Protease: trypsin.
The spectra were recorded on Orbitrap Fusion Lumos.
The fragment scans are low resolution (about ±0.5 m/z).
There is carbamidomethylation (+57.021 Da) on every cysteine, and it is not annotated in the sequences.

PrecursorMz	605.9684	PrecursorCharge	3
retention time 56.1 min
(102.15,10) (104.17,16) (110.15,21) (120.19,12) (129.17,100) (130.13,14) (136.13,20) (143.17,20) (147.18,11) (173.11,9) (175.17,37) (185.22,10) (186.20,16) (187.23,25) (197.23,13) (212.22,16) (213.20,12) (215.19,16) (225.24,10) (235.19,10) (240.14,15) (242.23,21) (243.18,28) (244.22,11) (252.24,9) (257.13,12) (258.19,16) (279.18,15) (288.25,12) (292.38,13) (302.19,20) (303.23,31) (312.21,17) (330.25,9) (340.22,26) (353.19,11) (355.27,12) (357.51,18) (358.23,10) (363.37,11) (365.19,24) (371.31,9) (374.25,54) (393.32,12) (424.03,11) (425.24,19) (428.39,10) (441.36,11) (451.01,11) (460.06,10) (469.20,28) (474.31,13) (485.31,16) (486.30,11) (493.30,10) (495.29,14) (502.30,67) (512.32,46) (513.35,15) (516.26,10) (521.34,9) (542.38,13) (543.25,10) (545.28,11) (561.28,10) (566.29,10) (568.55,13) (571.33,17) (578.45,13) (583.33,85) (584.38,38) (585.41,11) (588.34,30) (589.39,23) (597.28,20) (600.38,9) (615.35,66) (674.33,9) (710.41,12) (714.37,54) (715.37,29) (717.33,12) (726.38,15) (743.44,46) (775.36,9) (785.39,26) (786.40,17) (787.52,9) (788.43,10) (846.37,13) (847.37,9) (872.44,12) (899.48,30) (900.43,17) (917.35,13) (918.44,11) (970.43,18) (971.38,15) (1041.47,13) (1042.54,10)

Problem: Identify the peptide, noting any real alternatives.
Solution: LKGEDMTAANAMASHLR, probability 0.98

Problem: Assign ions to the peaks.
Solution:
175.17 y1
288.25 y2
425.24 y3
512.32 y4
583.33 y5
714.37 y6
785.39 y7
899.48 y8
970.43 y9
1041.47 y10
521.34 y10++
242.23 b2
674.33 b6
775.36 b7
846.37 b8
516.26 b10++
495.29 y4-NH3
566.29 y5-NH3
104.17 imm. M
110.15 imm. H
513.35 y4 M+1
584.38 y5 M+1
715.37 y6 M+1
786.40 y7 M+1
900.43 y8 M+1
1042.54 y10 M+1